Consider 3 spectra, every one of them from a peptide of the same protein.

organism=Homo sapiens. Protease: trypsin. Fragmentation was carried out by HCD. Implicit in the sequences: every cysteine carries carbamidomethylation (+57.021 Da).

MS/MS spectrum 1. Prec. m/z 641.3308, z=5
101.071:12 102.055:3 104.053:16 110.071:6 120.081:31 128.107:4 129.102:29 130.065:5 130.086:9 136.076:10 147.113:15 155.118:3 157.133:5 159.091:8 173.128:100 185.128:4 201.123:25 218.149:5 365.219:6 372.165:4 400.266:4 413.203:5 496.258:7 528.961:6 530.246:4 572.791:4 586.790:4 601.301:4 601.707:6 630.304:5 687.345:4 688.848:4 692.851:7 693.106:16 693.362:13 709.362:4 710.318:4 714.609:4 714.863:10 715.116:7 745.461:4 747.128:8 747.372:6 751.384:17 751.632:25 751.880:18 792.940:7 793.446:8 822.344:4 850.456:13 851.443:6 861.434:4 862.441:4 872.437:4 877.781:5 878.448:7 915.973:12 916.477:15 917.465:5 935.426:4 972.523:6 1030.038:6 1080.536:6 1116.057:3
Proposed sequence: TVFSHGSQKATDIMDAMLRKLYNVMFAK (99%)
Ions assigned: 173.128: a2 | 120.081: immonium F | 129.102: y1-H2O | 201.123: b2 | 104.053: immonium M | 147.113: y1 | 916.477: y15 2+ iso1 | 850.456: y14 2+ | 915.973: y15 2+ | 101.071: immonium Q | 136.076: immonium Y | 130.086: y1-NH3 | 793.446: y13 2+ iso1 | 496.258: y4 | 792.940: y13 2+ | 110.071: immonium H | 528.961: y13 3+ | 972.523: y16 2+ | 365.219: y3 | 1030.038: y17 2+ | 1080.536: y18 2+ | 218.149: y2 | 630.304: b12 2+ | 877.781: y23 3+ | 709.362: y6 | 372.165: internal-FSH | 872.437: y7 | 572.791: b11 2+ | 1116.057: y19 2+

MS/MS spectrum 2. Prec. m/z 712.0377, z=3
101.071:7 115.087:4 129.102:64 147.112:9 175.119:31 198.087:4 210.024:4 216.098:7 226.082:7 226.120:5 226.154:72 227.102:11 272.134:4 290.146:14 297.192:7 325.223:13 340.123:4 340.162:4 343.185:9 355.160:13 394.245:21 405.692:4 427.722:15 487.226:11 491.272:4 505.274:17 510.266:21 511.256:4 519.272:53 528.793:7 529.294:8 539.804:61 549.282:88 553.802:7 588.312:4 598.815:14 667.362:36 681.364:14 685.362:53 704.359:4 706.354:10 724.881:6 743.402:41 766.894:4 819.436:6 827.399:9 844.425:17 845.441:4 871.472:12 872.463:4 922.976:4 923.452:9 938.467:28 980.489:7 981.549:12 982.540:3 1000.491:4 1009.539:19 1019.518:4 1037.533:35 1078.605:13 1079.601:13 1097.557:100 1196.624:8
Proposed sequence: RDQSPEPKVPEQPVKEDR (99%)
Ions assigned: 1097.557: y9 | 549.282: y9 2+ | 226.154: internal-PK | 519.272: b9 2+ | 743.402: y6 | 1037.533: b9 | 175.119: y1 | 938.467: b8 | 510.266: b9-H2O 2+ | 1009.539: a9 | 427.722: y7-NH3 2+ | 598.815: y10 2+ | 290.146: y2 | 355.160: internal-PEQ | 325.223: internal-PKV | 487.226: b4 | 227.102: internal-PE | 706.354: parent-NH3 3+ | 1196.624: y10 | 980.489: b17 2+ | 216.098: internal-QS | 101.071: immonium Q | 226.120: internal-QP | 272.134: b2 | 405.692: b7 2+ | 1019.518: b9-H2O | 922.976: b16 2+ | 198.087: internal-QS-H2O

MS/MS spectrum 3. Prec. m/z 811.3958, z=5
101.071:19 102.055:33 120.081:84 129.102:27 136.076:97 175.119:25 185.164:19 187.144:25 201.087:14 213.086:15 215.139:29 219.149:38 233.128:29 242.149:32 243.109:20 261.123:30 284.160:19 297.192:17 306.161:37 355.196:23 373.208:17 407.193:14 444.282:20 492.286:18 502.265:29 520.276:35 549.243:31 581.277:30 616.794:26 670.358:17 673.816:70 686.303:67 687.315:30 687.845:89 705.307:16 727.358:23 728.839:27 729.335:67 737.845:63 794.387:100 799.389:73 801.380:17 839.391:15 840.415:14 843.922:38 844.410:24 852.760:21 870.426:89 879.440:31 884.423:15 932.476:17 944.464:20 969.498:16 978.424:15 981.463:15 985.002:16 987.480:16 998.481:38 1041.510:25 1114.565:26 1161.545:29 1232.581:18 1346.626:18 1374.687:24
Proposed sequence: LTSAFPDSLYECLPAKGTGSAEAVLQNAYQAIHNEMR (99%)
Ions assigned: 794.387: y13 2+ | 136.076: immonium Y | 870.426: y7 | 120.081: immonium F | 799.389: y6 | 673.816: y11 2+ | 729.335: y12-NH3 2+ | 686.303: y5 | 737.845: y12 2+ | 843.922: y14 2+ | 998.481: y8 | 306.161: y2 | 520.276: b5 | 102.055: immonium E | 242.149: internal-LQ | 879.440: y15 2+ | 549.243: y4 | 581.277: y9 2+ | 502.265: b5-H2O | 215.139: b2 | 1161.545: y9 | 728.839: y12-H2O 2+ | 616.794: y10 2+ | 175.119: y1 | 187.144: a2 | 355.196: b4-H2O | 852.760: y24 3+ | 243.109: internal-QN | 284.160: b3-H2O | 101.071: immonium Q | 1232.581: y10 | 1346.626: y11 | 373.208: b4 | 297.192: internal-PAK | 801.380: b8-H2O | 932.476: b9 | 705.307: internal-PDSLYE | 981.463: y8-NH3 | 213.086: internal-PD | 407.193: internal-TSAF | 201.087: internal-AE

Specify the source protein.
A-kinase anchor protein 3 (AKAP3, O75969).

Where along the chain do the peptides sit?
TVFSHGSQKATDIMDAMLRKLYNVMFAK (361-388), RDQSPEPKVPEQPVKEDR (609-626), LTSAFPDSLYECLPAKGTGSAEAVLQNAYQAIHNEMR (706-742).

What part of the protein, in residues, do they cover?
Residues covered: 83; residues in the protein: 853; coverage: 10%.